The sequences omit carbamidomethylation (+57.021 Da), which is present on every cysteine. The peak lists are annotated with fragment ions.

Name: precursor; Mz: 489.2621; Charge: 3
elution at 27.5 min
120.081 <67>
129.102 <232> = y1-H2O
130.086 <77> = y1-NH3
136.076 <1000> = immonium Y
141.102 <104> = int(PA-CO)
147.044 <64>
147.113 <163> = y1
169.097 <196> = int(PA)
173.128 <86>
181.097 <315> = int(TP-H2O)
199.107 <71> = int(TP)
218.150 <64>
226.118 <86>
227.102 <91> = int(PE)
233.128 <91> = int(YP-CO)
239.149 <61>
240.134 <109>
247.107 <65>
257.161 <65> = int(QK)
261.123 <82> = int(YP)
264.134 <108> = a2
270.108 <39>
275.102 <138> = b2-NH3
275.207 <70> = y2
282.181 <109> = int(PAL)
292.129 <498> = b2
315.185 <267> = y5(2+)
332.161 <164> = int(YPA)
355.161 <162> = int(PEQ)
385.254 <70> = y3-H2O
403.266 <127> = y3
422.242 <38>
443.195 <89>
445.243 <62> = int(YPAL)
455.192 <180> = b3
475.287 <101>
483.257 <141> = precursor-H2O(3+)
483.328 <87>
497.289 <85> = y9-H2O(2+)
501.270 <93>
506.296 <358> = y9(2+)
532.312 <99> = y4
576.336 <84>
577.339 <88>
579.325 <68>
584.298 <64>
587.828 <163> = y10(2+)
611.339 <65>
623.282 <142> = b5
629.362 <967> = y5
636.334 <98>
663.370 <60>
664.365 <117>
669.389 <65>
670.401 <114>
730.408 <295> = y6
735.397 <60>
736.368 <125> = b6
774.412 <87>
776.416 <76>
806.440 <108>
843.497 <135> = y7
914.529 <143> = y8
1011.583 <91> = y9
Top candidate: YQYPALTPEQKK
Confidence: 99%
PTMs: none
Molecular formula: C68H104N16O20
Explained intensity: 77%
Bonds covered: 10 of 11
Neutral mass: 1464.764 Da
Order not shown by the fragments: Y1-Q2

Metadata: Derived from Homo sapiens. Fragmentation | HCD.